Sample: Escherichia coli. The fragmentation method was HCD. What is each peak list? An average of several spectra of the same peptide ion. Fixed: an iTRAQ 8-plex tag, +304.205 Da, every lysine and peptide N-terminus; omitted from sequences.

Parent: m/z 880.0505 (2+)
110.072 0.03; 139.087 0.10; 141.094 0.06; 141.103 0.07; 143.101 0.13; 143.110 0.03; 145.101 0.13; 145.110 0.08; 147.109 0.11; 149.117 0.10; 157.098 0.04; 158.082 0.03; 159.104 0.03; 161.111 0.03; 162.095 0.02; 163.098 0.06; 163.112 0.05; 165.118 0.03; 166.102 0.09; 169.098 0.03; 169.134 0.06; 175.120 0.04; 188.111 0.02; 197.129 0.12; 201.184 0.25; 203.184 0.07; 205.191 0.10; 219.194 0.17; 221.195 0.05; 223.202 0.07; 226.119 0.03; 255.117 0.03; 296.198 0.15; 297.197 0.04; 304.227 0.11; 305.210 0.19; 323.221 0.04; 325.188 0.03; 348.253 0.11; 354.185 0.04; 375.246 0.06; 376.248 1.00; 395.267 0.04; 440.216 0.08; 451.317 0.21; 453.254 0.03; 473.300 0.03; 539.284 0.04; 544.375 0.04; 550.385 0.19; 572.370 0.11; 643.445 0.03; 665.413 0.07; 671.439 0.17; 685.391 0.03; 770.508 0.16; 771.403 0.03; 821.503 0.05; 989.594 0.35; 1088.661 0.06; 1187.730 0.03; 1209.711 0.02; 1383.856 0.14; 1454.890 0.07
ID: APVVVPAGVDVK
Reliability: high, 99%
Modifications: only the fixed ones
Calculated mass: 1758.0865 Da
Cleavages seen: 9 of 11
Order not shown by the fragments: P6-A7, G8-V9
Fragment annotation: 376.248 [b1]; 989.594 [y7]; 451.317 [y1]; 550.385 [y2]; 305.210 [whole tag]; 671.439 [b4]; 770.508 [b5]; 296.198 [internal PVV]; 1383.856 [y11]; 197.129 [internal PV]; 572.370 [b3]; 348.253 [a1]; 440.216 [internal PAGVD]; 141.103 [internal PA-CO]; 665.413 [y3]; 1088.661 [y8]; 169.134 [internal PV-CO]; 821.503 [y5]; 395.267 [internal PVVV]; 539.284 [internal PAGVDV]; 297.197 [internal PVV iso1]; 544.375 [a3]; 157.098 [internal GV]; 643.445 [a4]; 1187.730 [y9]; 226.119 [internal PAG]; 169.098 [internal PA]; 325.188 [internal VPAG]; 473.300 [b2]; 1209.711 [b10]